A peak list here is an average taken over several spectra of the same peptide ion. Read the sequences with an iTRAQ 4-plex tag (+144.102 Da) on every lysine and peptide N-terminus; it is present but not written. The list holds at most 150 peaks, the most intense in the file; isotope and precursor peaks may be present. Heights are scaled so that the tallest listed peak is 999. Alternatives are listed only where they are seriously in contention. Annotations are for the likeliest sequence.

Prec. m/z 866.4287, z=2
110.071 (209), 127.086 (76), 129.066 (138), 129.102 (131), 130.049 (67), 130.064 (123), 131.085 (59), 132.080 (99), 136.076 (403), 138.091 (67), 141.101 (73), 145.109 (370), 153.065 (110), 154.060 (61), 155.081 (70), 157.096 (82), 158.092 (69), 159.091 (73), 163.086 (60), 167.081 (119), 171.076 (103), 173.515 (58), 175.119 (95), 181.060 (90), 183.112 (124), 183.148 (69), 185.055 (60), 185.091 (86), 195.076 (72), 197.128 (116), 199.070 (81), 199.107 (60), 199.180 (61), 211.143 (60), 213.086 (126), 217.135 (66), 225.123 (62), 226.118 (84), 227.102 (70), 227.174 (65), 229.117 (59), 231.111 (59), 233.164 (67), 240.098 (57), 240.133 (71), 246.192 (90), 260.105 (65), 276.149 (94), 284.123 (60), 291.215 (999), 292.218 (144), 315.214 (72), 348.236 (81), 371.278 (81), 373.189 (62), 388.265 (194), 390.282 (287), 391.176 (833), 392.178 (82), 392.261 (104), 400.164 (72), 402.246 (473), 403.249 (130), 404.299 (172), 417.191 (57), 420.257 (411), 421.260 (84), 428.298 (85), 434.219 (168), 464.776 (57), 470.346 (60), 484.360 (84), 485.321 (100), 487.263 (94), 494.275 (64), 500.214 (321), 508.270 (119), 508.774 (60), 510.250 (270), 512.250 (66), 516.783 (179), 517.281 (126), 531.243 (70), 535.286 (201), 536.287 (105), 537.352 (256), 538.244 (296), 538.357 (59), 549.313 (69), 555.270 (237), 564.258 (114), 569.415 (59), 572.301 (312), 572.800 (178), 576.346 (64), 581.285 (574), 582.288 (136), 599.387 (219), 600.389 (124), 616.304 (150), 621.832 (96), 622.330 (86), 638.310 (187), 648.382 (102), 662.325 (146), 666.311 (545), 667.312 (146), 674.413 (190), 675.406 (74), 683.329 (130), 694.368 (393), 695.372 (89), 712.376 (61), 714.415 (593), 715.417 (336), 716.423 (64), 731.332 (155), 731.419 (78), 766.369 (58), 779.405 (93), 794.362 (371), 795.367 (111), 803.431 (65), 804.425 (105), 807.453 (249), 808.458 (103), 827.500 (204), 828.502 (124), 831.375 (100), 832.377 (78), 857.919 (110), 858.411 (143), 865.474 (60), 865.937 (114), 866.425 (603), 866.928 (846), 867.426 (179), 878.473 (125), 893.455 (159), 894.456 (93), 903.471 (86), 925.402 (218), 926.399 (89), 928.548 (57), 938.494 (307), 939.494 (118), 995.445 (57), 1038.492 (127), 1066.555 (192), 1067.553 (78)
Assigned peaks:
- 175.119: y1
- 434.219: y3
- 581.285: y4
- 694.368: y5
- 807.453: y6
- 938.494: y7
- 1066.555: y8
- 276.149: b1
- 391.176: b2
- 538.244: b3
- 794.362: b5
- 925.402: b6
- 1038.492: b7
- 158.092: y1-NH3
- 417.191: y3-NH3
- 564.258: y4-NH3
- 510.250: a3
- 766.369: a5
- 857.919: prec-NH3²⁺
- 866.425: prec²⁺
- 373.189: int(QML)
- 145.109: whole tag
- 392.178: b2 13C
- 582.288: y4 13C
- 695.372: y5 13C
- 795.367: b5 13C
- 808.458: y6 13C
- 858.411: prec-NH3²⁺ 13C
- 866.928: prec²⁺ 13C
- 867.426: prec²⁺ 13C2
- 926.399: b6 13C
- 939.494: y7 13C
- 1067.553: y8 13C
ID: MDFQQMLLFMQR
Assignment confidence: 0.99
Elemental formula: C74[13C]3H122N19[15N]O19S3
Monoisotopic mass: 1730.8428 Da
Matched intensity: 33%
Bonds covered: 10 of 11

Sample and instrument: The biological source of the sample is Plasmodium falciparum. Fragmentation: HCD.